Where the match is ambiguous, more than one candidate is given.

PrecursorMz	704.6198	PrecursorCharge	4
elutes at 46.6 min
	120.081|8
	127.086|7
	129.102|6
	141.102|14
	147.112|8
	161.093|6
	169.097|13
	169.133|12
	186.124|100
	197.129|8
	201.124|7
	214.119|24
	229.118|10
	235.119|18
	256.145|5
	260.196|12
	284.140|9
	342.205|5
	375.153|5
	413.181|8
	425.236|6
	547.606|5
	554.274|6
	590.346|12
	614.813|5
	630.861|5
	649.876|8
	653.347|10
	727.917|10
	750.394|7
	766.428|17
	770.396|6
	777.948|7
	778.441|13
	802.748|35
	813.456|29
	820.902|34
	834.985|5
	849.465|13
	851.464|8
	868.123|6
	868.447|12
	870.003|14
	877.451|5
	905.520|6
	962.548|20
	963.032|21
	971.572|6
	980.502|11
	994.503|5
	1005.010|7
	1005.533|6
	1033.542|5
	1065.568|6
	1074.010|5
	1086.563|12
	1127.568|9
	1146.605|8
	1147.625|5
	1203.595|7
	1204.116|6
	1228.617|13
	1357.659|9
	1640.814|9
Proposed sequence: NVPVPHYGVVLPWETFENFSKDLK
Reliability: 99%
Also possible: nothing close
PTMs: none | Calculated mass: 2814.4381 Da | Precursor mass error: +4.3 ppm | Share of listed intensity explained: 60% | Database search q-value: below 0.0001 | Protein match: Glyoxalase/bleomycin resistance protein/dioxygenase (Celly_2196, F0RF42) | Residues: 71-94 | Species: Cellulophaga lytica | Observed mass: 2814.450 Da | Order not fixed by the main ion series: N1-V2, P3-V4, G8-V10, P12-W13, N18-F19, S20-D22
Annotation:
147.112  y1
260.196  y2
590.346  y5
851.464  y7
980.502  y8
1127.568  y9
1228.617  y10
614.813  y10^2
1357.659  y11
1640.814  y13
820.902  y13^2
547.606  y13^3
877.451  y14^2
1005.010  y17^2
1086.563  y18^2
770.396  y19^3
1203.595  y20^2
802.748  y20^3
868.123  y22^3
214.119  b2
129.102  y1-H2O
868.447  y14-H2O^2
186.124  a2
169.133  int(VP-CO)
197.129  int(VP)
201.124  int(DL-CO)
229.118  int(DL)
235.119  int(PH)
256.145  int(PW-CO)
284.140  int(PW)
413.181  int(PWE)
554.274  int(PHYGV)
120.081  Imm-F

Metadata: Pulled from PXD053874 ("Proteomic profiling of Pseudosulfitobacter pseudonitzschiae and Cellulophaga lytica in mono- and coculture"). Species listed for the study: Cellulophaga lytica and Pseudosulfitobacter pseudonitzschiae. The sample: material: cells from agar colonies; medium: RMAR agar (1.2% agar). The protease here was trypsin. Acquired on Orbitrap Exploris 480 with HCD.